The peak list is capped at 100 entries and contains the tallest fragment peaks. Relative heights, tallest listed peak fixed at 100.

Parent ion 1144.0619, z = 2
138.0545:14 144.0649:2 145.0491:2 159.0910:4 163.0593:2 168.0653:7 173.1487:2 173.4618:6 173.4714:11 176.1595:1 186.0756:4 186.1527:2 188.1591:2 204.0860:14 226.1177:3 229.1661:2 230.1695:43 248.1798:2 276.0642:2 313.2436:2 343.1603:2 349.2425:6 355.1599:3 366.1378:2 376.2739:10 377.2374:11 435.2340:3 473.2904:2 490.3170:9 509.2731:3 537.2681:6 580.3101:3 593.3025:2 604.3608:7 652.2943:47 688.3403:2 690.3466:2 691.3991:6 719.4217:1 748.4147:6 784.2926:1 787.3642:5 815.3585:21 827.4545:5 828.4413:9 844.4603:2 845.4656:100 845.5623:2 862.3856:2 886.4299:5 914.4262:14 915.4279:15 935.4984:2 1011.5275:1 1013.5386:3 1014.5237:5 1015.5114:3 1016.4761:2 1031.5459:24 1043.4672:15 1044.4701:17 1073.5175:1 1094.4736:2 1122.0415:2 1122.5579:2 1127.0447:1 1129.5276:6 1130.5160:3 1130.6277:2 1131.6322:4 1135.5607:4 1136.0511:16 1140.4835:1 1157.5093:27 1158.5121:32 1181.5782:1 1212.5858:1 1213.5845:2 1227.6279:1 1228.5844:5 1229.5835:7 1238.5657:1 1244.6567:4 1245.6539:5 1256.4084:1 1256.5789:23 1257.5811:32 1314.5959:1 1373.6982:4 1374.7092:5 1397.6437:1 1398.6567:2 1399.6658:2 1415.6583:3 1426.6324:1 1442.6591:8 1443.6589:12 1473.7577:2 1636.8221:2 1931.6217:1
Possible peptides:
1) (tmt)-FC(cam)DYVENVWPGSNNK(tmt) (almost certain, 99%)
Elemental formula: C97[13C]8H153N23[15N]2O30S
Monoisotopic mass: 2286.1145 Da
Intensity explained: 76%
Bonds covered: 14 of 14
Residues the ladder does not order: none
Assignments: 159.0910 = imm W, 230.1695 = tag ion, 276.0642 = internal-C(cam)D, 343.1603 = internal-VEN, 349.2425 = a1, 376.2739 = y1, 377.2374 = b1, 473.2904 = y2-NH3, 490.3170 = y2, 509.2731 = a2, 537.2681 = b2, 604.3608 = y3, 652.2943 = b3, 691.3991 = y4, 748.4147 = y5, 787.3642 = a4, 815.3585 = b4, 827.4545 = y6-H2O, 828.4413 = y6-NH3, 845.4656 = y6, 886.4299 = a5, 914.4262 = b5, 915.4279 = b5 13C, 1013.5386 = y7-H2O, 1014.5237 = y7-NH3, 1031.5459 = y7, 1043.4672 = b6, 1044.4701 = b6 13C, 1140.4835 = b7-NH3, 1157.5093 = b7, 1158.5121 = b7 13C, 1227.6279 = y9-NH3, 1228.5844 = a8, 1229.5835 = a8 13C, 1238.5657 = b8-H2O, 1244.6567 = y9, 1245.6539 = y9 13C, 1256.5789 = b8, 1257.5811 = b8 13C, 1373.6982 = y10, 1374.7092 = y10 13C, 1442.6591 = b9, 1443.6589 = b9 13C

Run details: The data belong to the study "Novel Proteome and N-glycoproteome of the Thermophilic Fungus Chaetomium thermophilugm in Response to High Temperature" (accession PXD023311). The origin of the sample is Thermochaetoides thermophila. Sample conditions: strain: CGMCC 3.17990; material: mycelium; medium: CCM medium; time: 3 days growth; temperature: 30, 50 and 55 °C mixed in one TMT set; fraction: 8. The sample was digested using trypsin. Acquisition details: instrument Q Exactive Plus, fragmentation HCD.